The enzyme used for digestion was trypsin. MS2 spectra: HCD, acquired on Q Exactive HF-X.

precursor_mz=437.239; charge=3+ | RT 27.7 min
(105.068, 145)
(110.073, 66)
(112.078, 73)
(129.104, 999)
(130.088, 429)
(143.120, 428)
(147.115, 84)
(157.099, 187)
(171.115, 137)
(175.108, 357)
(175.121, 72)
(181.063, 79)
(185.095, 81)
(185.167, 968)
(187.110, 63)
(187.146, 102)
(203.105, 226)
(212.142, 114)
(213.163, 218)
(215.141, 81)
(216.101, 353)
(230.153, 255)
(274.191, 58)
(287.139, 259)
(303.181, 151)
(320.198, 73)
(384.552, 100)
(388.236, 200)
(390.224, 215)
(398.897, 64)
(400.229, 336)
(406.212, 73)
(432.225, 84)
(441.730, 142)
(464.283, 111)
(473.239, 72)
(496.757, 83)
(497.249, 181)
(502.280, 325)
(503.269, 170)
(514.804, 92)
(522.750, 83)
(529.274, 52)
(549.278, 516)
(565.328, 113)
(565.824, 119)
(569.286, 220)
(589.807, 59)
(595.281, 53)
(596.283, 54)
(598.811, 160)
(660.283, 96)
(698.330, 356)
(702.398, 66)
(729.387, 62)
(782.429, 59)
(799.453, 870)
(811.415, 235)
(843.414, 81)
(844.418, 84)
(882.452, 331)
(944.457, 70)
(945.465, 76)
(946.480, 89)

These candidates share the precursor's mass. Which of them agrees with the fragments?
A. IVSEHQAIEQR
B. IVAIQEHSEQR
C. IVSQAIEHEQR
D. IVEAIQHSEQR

Best fit: C

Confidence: 99%
Assigned peaks: Imm-H at 110.073; y1 at 175.121; a2 at 185.167; b2 at 213.163; SQA internal at 287.139; y2 at 303.181; y6^2 at 406.212; y3 at 432.225; y7^2 at 441.730; y8-H2O^2 at 496.757; y8-NH3^2 at 497.249; y9^2 at 549.278; y4 at 569.286; y10-H2O^2 at 589.807; y10^2 at 598.811; y5 at 698.330; y6 at 811.415; y7 at 882.452